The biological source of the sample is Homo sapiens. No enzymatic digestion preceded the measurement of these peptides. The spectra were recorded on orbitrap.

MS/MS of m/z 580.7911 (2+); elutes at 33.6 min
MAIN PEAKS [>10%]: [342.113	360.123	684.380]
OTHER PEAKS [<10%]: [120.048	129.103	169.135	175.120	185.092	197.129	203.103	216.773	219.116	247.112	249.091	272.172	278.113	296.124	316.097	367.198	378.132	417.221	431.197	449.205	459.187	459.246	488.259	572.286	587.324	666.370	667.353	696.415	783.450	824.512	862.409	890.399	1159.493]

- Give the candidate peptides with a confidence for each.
  ETM[Oxidation]VPVAGQGR, near certain, 99%

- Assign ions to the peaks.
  {"internal VP-CO": 169.14, "y1+": 175.12, "internal VP": 197.13, "a2+": 203.10, "internal M[Oxidation]V-CO": 219.12, "internal M[Oxidation]V": 247.11, "internal TM[Oxidation]": 249.09, "b3-H2O+": 360.12, "b3+": 378.13, "y4+": 417.22, "b4-H2O+": 459.19, "y5+": 488.26, "y6+": 587.32, "y7-NH3+": 667.35, "y7+": 684.38, "y8+": 783.45}